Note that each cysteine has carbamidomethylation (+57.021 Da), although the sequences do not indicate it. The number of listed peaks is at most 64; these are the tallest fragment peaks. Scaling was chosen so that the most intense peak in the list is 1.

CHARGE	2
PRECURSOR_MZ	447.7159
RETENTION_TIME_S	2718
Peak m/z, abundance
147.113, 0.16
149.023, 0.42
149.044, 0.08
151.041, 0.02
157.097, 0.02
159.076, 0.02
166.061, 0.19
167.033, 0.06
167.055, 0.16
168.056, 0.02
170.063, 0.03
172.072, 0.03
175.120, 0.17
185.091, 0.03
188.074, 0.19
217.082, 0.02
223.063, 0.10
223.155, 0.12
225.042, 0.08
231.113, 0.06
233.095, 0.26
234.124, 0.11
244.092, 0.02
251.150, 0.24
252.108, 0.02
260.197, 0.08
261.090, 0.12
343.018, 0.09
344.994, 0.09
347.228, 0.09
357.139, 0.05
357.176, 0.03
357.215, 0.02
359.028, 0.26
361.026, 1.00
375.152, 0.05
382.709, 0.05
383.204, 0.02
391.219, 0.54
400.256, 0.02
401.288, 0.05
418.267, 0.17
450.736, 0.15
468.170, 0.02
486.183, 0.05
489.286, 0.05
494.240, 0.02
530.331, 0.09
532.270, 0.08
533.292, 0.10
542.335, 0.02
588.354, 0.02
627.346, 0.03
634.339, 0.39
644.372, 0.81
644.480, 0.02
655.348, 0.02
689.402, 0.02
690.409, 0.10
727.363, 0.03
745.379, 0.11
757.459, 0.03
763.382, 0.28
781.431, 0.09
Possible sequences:
1) METDASLK: 0.99
Matched intensity: 23%
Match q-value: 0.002
Measured neutral mass: 893.417 Da
Identified fragments: 147.113 (y1), 260.197 (y2), 347.228 (y3), 418.267 (y4), 533.292 (y5), 634.339 (y6), 763.382 (y7), 261.090 (b2), 400.256 (y4-H2O), 745.379 (y7-H2O), 233.095 (a2), 375.152 (int TDAS)

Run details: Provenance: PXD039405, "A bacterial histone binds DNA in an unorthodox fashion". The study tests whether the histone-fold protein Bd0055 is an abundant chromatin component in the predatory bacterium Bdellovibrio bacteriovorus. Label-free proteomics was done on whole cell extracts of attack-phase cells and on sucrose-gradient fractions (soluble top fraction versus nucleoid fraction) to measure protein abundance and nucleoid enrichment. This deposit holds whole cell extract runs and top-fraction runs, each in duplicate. Recorded for this sample: organism: Bdellovibrio bacteriovorus; material: cells; extract: whole cell extract; method: Q Exactive, HCD, 120 min gradient. Enzyme: trypsin. These are HCD spectra.